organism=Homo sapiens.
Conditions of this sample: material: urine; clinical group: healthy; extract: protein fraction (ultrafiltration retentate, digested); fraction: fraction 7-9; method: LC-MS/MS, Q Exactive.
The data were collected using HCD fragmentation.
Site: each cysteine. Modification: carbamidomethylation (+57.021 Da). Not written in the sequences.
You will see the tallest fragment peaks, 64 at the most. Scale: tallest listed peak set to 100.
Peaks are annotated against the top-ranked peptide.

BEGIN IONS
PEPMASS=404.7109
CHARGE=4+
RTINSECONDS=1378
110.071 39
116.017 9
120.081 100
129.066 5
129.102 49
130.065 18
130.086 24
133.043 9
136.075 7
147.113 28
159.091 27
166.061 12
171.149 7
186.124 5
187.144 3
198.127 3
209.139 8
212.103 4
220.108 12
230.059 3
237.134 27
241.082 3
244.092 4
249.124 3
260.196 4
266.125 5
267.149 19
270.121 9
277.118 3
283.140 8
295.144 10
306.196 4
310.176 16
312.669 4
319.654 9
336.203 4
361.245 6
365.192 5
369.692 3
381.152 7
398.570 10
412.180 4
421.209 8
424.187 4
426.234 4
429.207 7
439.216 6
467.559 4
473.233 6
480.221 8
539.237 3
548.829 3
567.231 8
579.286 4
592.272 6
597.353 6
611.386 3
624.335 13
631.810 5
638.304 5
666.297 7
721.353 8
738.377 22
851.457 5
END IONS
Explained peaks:
y1 +K	147.113
y2 +Y	310.176
y3 +E	439.216
y5 +GK	624.335
y5++	312.669
y6 +N	738.377
y6++	369.692
y7 +L	851.457
y7++	426.234
y11+++	473.233
b3 +VVH	336.203
b5 +QD	579.286
y1-H2O	129.102
y1-NH3	130.086
y3-H2O	421.209
y6-NH3	721.353
y10-H2O++	631.810
a2	171.149
internal-VHQ	365.192
internal-HQD	381.152
internal-NGKE	429.207
internal-VHQD	480.221
internal-HQDW	567.231
H immonium	110.071
Y immonium	136.075
W immonium	159.091
Proposed sequence: VVHQDWLNGKEYK (prob. 0.99)
Mods: none | Elemental formula: C74H110N20O21 | Monoisotopic mass: 1614.8154 Da | Precursor error: -0.6 ppm | Bonds covered: 9 of 12 | Neutral mass: 1614.814 Da | Order not shown by the fragments: Q4-D5, G9-K10